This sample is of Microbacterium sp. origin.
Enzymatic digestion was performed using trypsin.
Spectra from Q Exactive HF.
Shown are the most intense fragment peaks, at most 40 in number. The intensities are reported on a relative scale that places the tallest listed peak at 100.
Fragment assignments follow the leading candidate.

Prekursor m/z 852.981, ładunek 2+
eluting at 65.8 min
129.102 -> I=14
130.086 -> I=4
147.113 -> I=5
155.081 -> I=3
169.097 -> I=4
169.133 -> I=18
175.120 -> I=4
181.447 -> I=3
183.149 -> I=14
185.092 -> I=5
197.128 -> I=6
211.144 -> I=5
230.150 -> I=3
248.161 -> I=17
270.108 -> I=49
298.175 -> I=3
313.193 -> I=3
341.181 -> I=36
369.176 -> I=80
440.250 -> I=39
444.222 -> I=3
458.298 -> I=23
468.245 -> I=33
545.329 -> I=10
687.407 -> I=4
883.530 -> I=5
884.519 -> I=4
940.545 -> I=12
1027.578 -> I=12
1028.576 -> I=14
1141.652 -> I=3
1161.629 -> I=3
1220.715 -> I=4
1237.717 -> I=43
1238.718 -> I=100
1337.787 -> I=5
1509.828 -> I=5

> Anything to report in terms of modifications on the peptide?
No, nothing to report.

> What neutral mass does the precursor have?
1703.947 Da, found by subtracting 1.00728 from the m/z and multiplying the difference by 2.

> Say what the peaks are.
147.113 (y1), 248.161 (y2), 458.298 (y4), 545.329 (y5), 687.407 (y7), 883.530 (y9), 940.545 (y10), 1027.578 (y11), 1237.717 (y13), 197.128 (b2), 369.176 (b4), 468.245 (b5), 129.102 (y1-18), 130.086 (y1-17), 230.150 (y2-18), 169.133 (a2), 341.181 (a4), 440.250 (a5), 155.081 (internal PG), 183.149 (internal PL-28), 185.092 (internal SP), 211.144 (internal PL), 270.108 (internal PGD), 298.175 (internal PLS), 1028.576 (y11 iso1)

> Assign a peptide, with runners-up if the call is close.
* VPGDVPLSGPVAASPLTK [0.99]

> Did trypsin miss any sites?
Missed cleavages: none.

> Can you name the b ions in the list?
b2, b4 and b5.

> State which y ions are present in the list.
y1, y2, y4, y5, y7, y9, y10, y11 and y13.

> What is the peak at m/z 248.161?
You are looking at y2 at m/z 248.161, which corresponds to the last 2 residues (TK), charge 1+.